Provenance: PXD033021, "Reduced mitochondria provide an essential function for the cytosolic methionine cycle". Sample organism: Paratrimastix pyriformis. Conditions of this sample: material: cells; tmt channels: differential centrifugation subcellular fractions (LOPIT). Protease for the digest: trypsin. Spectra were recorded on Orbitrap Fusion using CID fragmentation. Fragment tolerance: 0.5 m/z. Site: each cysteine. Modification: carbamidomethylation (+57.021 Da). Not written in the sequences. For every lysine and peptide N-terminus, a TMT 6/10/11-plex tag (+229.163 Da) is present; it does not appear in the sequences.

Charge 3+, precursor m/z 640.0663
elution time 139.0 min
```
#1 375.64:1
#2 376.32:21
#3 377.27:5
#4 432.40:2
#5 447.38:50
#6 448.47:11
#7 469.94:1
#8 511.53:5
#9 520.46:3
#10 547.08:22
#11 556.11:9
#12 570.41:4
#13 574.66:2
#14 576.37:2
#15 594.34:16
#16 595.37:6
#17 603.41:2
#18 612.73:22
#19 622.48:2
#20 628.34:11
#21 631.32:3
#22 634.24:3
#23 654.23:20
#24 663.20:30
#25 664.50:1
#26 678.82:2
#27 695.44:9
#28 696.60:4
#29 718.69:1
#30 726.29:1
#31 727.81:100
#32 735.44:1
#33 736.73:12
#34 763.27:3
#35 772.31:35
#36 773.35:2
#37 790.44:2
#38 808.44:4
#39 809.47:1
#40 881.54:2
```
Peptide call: LVGAPTLGTALTFAK
Match confidence: 99%
Monoisotopic mass: 1917.1705 Da; Precursor mass error: +3.4 ppm; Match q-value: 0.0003; Residues the ladder does not order: L1-A4, P5-L7, G8-T9
Peak assignments:
- y1, 376.32
- y2, 447.38
- y3, 594.34
- y4, 695.44
- y5, 808.44
- b4, 570.41
- b7, 881.54
- b9^2, 520.46
- b10^2, 556.11
- b11^2, 612.73
- b12^2, 663.20
- b13^2, 736.73
- b14^2, 772.31
- b7-H2O^2, 432.40
- b9-H2O^2, 511.53
- b10-H2O^2, 547.08
- b11-H2O^2, 603.41
- b13-H2O^2, 727.81
- precursor-H2O^3, 634.24
- y1+i, 377.27
- y2+i, 448.47
- y3+i, 595.37
- y4+i, 696.60
- y5+i, 809.47